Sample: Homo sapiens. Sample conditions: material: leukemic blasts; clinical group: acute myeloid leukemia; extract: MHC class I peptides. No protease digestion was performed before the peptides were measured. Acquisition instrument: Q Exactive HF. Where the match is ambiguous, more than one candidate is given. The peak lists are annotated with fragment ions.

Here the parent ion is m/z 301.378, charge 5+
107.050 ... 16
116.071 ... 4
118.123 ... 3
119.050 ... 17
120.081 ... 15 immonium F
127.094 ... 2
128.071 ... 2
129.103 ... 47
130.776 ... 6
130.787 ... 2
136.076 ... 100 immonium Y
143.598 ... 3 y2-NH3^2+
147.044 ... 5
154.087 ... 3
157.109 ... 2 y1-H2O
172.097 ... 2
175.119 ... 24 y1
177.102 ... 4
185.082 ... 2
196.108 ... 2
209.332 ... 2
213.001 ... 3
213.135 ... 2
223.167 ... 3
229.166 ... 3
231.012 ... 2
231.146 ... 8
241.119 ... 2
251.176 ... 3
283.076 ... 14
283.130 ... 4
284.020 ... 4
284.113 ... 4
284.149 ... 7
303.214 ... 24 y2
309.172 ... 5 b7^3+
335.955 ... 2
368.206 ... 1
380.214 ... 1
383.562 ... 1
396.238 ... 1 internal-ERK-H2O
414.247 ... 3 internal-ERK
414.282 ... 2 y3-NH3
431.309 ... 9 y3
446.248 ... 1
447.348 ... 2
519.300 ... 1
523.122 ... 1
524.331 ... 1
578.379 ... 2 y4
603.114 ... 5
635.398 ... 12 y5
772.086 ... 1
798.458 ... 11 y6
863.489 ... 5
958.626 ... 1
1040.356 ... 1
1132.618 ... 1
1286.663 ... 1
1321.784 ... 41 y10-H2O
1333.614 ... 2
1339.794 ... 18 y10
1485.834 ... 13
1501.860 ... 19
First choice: YERKKYGFKKR
How sure: 99%
Backbone bonds with an ion: 7 of 10
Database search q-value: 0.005
Source protein: PHD finger-like domain-containing protein 5A (PHF5A, Q7RTV0)
Position in protein: 100-110
Taxon: Homo sapiens
Residues the ladder does not order: E2-K5